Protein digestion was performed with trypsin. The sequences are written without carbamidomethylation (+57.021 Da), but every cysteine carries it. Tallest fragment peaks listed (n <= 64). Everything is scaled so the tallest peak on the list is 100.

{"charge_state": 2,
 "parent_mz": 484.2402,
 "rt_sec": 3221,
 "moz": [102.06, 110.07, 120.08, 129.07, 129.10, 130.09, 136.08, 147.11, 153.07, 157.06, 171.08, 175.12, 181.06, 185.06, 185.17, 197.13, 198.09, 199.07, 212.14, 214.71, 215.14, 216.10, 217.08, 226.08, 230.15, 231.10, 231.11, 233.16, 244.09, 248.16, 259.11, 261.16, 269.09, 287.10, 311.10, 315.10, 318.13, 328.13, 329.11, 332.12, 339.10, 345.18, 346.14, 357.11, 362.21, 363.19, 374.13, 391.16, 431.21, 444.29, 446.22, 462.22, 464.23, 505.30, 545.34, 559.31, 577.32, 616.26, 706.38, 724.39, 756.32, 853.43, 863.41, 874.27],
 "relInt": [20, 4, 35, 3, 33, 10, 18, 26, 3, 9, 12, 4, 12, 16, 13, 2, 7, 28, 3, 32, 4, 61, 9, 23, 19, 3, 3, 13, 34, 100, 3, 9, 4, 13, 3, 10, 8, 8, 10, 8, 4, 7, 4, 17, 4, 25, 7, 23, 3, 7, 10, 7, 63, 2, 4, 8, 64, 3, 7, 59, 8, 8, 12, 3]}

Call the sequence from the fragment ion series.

The uncharged mass of the precursor at m/z 484.2402 (2+) is 966.466 Da.

y fragments, read from the C-terminus, starting with one water and one proton (19.018):
y1 147.11: +128.09 = K
y2 248.16: +101.05 = T
y3 363.19: +115.03 = D
y4 464.23: +101.04 = T
y5 577.32: +113.09 = L/I
y6 724.39: +147.07 = F
y7 853.43: +129.04 = E
End of the y ladder to MH+: 114.04 = N

With a proton (1.007) as the starting point, the b ladder from the N-terminus reads:
b2 244.09: +243.08 = a gap (could be D + Q, or E + N, or G + W, in either order)
b3 391.16: +147.07 = F

The peptide assignment is NEFLTDTK, for which the calculated mass is 966.466 Da. Telling L from I takes more than these masses.

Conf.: 99%
Interpreted peaks:
102.06: imm E
120.08: imm F
129.10: y1-H2O
130.09: y1-NH3
147.11: y1
197.13: int. LT-H2O
199.07: int. TD-H2O
215.14: int. LT
216.10: a2
217.08: int. TD
226.08: b2-H2O
230.15: y2-H2O
233.16: int. FL-CO
244.09: b2
248.16: y2
261.16: int. FL
318.13: int. TDT
345.18: y3-H2O
362.21: int. FLT
363.19: y3
374.13: b3-NH3
391.16: b3
431.21: int. LTDT
446.22: y4-H2O
464.23: y4
559.31: y5-H2O
577.32: y5
706.38: y6-H2O
724.39: y6
853.43: y7